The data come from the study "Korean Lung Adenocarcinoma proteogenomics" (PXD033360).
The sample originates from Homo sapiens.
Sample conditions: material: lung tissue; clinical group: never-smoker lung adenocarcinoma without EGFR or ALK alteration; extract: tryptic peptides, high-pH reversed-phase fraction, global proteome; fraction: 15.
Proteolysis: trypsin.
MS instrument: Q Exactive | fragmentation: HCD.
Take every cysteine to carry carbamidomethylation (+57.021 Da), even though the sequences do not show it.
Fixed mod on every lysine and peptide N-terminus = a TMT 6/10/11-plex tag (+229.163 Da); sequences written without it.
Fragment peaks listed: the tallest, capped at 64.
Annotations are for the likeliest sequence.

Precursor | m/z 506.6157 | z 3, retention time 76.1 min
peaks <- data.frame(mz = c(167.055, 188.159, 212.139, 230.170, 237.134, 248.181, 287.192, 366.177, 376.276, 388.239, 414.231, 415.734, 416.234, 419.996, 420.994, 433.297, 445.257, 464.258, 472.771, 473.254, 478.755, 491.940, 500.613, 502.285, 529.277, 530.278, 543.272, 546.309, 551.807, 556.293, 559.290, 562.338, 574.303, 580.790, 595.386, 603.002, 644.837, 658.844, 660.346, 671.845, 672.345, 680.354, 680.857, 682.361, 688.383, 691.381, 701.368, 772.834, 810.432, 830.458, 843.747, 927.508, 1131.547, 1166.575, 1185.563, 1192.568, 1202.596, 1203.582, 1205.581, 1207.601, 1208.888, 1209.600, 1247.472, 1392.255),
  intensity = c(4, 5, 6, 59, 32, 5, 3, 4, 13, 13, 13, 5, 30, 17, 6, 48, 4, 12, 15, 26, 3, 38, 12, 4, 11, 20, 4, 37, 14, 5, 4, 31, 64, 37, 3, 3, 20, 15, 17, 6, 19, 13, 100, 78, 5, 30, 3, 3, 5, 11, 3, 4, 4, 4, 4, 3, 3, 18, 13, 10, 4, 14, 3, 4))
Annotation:
ion	m/z
tag ion	230.170
b1	287.192
y1	376.276
a2	388.239
b6++	414.231
y5-NH3++	415.734
b2	416.234
y2	433.297
a3	445.257
y6-NH3++	464.258
y6++	472.771
b3	473.254
b7++	478.755
parent-H2O+++	500.613
b8++	543.272
a4	546.309
y8++	551.807
b4-H2O	556.293
y3	562.338
b4	574.303
y4	691.381
b6-NH3	810.432
y5-NH3	830.458
y6-NH3	927.508
Possible peptides:
  GEGTPREEGK (secure)
Modifications: only the fixed ones; Molecular formula: C58[13C]8H110N16[15N]2O22; Error: +0.1 ppm; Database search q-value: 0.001; Source protein: Zinc finger CCCH domain-containing protein 18 (ZC3H18, Q86VM9); Residues: 159-168; Species: Homo sapiens; Measured neutral mass: 1516.825 Da; Order not shown by the fragments: P5-R6